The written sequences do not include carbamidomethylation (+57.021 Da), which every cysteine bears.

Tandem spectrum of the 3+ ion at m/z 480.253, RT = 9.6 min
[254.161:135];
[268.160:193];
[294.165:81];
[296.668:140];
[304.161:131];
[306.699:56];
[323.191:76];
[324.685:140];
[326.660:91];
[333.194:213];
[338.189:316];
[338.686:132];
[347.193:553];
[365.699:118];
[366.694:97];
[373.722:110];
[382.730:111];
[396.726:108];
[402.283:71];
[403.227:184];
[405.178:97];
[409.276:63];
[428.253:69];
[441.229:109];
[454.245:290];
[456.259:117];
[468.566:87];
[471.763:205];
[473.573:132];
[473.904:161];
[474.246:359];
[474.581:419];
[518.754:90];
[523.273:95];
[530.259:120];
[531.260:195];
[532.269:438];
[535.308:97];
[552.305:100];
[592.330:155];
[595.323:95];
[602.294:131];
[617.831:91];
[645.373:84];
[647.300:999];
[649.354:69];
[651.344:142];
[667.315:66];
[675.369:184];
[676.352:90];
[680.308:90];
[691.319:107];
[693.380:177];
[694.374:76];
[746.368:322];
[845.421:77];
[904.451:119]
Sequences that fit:
1. HRIQGTVDEVER - 99%
Mods: none; Molecular formula: C59H99N21O21; Calculated mass: 1437.7324 Da; Explained intensity: 61%; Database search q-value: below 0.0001; Protein's organism: Myxococcus xanthus; Neutral mass: 1437.737 Da; Residues whose order the peaks leave open: I3-Q4, E11-R12
Interpreted peaks:
ion	m/z
y5	647.30
b6^2+	347.19
y4	532.27
p-NH3^3+	474.58
p-H2O^3+	474.25
y6	746.37
b6-H2O^2+	338.19
b8^2+	454.25
b4^2+	268.16
y3	403.23
b6-H2O	675.37
b6	693.38
b5	592.33
y11^2+	651.34
b5^2+	296.67
b6-NH3^2+	338.69
y2	304.16
y8	904.45
b7^2+	396.73
b4	535.31
b9^2+	518.75
b6-NH3	676.35
b2	294.17

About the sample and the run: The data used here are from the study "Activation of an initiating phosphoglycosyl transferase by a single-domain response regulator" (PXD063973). The specimen is from Myxococcus xanthus DK 1622. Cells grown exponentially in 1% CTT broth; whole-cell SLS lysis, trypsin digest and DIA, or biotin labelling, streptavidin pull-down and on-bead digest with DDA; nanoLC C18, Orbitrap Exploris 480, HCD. The digest was prepared with trypsin. Recorded with HCD fragmentation (instrument: Orbitrap Exploris 480).